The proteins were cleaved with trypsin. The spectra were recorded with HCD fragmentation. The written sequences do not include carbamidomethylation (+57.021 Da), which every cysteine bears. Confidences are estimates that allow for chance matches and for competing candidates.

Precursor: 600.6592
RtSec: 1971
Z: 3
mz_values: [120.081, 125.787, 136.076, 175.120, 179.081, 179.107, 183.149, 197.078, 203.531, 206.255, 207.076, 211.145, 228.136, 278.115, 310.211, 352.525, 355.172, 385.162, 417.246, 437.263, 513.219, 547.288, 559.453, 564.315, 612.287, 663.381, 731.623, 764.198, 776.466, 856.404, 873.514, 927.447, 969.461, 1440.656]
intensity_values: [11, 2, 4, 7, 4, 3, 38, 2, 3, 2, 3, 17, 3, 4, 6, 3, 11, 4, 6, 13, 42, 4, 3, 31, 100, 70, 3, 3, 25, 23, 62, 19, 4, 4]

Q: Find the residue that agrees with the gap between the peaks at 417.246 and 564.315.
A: The gap amounts to 147.069; the matching residue is phenylalanine (F) at residue mass 147.068.

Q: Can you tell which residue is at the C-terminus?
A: Arginine [R].

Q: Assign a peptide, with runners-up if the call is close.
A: {"(carb)-GFHQVPFAPIVFIER": "99%"}

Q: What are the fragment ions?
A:
- 120.081: immonium F
- 175.120: y(1)
- 183.149: internal PI-CO
- 211.145: internal PI
- 228.136: internal QV
- 310.211: internal PIV
- 355.172: b(6)++
- 385.162: b(3)
- 417.246: y(3)
- 437.263: y(7)++
- 513.219: b(4)
- 547.288: y(4)-NH3
- 564.315: y(4)
- 612.287: b(5)
- 663.381: y(5)
- 776.466: y(6)
- 856.404: b(7)
- 873.514: y(7)
- 927.447: b(8)

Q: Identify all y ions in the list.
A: y1, y3, y4, y5, y6 and y7.

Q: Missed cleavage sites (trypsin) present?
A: No missed sites.